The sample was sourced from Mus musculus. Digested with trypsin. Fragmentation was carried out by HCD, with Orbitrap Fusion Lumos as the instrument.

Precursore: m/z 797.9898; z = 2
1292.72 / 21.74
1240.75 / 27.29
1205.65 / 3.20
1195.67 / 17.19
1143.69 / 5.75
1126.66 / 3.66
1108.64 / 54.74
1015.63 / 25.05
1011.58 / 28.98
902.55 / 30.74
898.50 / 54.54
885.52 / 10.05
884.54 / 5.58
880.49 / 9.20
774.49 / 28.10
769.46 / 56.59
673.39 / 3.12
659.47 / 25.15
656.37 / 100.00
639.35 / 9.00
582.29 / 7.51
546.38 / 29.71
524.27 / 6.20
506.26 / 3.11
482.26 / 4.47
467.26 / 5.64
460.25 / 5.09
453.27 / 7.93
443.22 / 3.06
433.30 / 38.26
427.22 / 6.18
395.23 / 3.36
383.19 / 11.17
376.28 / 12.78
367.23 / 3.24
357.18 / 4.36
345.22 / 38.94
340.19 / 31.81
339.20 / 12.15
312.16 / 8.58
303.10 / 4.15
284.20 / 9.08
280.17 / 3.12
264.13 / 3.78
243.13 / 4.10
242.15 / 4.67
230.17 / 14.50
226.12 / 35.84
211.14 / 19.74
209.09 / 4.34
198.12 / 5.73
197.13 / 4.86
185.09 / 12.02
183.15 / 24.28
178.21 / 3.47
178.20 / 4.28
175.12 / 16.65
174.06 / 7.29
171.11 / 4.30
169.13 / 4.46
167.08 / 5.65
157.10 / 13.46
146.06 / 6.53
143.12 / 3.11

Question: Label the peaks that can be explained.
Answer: 376.28 is y1; 433.30 is y2; 546.38 is y3; 659.47 is y4; 774.49 is y5; 902.55 is y6; 1015.63 is y7; 1143.69 is y8; 1240.75 is y9; 171.11 is b2; 284.20 is b3; 884.54 is y6-H2O; 885.52 is y6-NH3; 1126.66 is y8-NH3; 143.12 is a2; 242.15 is internal GIA; 339.20 is internal PQI; 357.18 is internal IQD; 467.26 is internal PQIQ; 582.29 is internal PQIQD; 230.17 is cleaved tag

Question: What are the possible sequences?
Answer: LGIAPQIQDLLGK(+229.16) (99%)

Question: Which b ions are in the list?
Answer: b2 and b3.

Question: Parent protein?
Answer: Ras GTPase-activating-like protein IQGAP2 (Iqgap2, Q3UQ44), residues 159 to 171.